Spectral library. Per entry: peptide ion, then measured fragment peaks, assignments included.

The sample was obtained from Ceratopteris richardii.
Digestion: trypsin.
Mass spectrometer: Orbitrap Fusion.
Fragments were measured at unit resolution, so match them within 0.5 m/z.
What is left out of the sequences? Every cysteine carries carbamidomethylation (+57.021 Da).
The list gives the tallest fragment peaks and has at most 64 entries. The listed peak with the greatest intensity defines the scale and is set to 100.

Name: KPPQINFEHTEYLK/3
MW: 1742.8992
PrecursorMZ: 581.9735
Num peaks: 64
350.20 7
395.95 7
397.20 5
421.27 8
449.14 22
461.20 4
471.42 4
500.55 4
507.13 9 y(12)^3
510.28 9
514.11 4
515.02 4
520.31 6
531.21 9
532.51 10
533.37 29
534.26 5
539.49 100 y(13)^3
540.48 5
546.28 7
547.24 4
560.34 5
563.31 5
564.29 9 b(5)
565.23 15
570.24 25
571.18 7
572.46 25
573.34 32
574.51 4
575.38 6
576.05 12 precursor-H2O^3
636.31 9 y(5)-NH3
644.38 6
650.47 7
653.31 7 y(5)
661.37 6
678.96 7
686.00 6
711.19 5
715.37 66
716.41 10
734.38 8
735.47 8
741.48 7
742.61 15
743.36 14 b(12)^2
749.62 8
751.43 6
759.69 39 y(12)^2
760.42 35
790.46 14 y(6)
791.41 6 y(6) iso1
799.56 27 b(13)^2 or y(13)-H2O^2
800.34 3
808.55 100 y(13)^2
809.34 14
826.47 4
919.52 4 y(7)
921.54 4
935.38 6
936.32 4
954.53 5 b(8)
979.44 12
Estimated probability: 99%